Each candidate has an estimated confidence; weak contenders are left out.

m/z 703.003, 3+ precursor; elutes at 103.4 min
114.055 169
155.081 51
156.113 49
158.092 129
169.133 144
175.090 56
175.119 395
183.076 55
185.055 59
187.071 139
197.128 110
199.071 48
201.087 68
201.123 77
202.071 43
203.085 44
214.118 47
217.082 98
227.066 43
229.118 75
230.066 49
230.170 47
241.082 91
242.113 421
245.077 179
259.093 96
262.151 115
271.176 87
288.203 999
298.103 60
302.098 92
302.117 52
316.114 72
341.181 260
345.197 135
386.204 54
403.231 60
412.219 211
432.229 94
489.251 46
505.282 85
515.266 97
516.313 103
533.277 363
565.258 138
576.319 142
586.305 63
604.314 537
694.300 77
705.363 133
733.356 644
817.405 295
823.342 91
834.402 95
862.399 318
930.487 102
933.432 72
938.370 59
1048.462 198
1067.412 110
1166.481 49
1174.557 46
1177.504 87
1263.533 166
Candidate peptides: {"(+229.16)-DSTAEEADELDGEIDLR": "99%"}
Modifications: a TMT 6/10/11-plex tag on the N-terminus | Explained intensity: 71% | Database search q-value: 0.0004 | Source protein: TRIO and F-actin-binding protein (TRIOBP, Q9H2D6) | Order not shown by the fragments: D11-E13
Peak annotations: 158.092 (y1-17), 175.119 (y1), 183.076 (AE-18 internal), 187.071 (AD internal), 201.087 (AE internal), 201.123 (LD-28 internal), 217.082 (DE-28 internal), 227.066 (DE-18 internal), 229.118 (LD internal), 230.170 (tag ion), 241.082 (EE-18 internal), 245.077 (DE internal), 259.093 (EE internal), 271.176 (y2-17), 288.203 (y2), 298.103 (EAD-18 internal), 302.098 (DGE internal), 316.114 (EAD internal), 345.197 (b1), 386.204 (y3-17), 403.231 (y3), 432.229 (b2), 505.282 (a3), 515.266 (b3-18), 516.313 (y4), 533.277 (b3), 576.319 (a4), 586.305 (b4-18), 604.314 (b4), 705.363 (a5), 733.356 (b5), 817.405 (y7), 834.402 (a6), 862.399 (b6), 930.487 (y8), 933.432 (b7), 1048.462 (b8), 1174.557 (y10), 1177.504 (b9)

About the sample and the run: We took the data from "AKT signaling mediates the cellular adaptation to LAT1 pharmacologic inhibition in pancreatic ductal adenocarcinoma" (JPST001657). The sample material stems from Homo sapiens. For digestion, trypsin was used. Analysis was carried out on Q Exactive.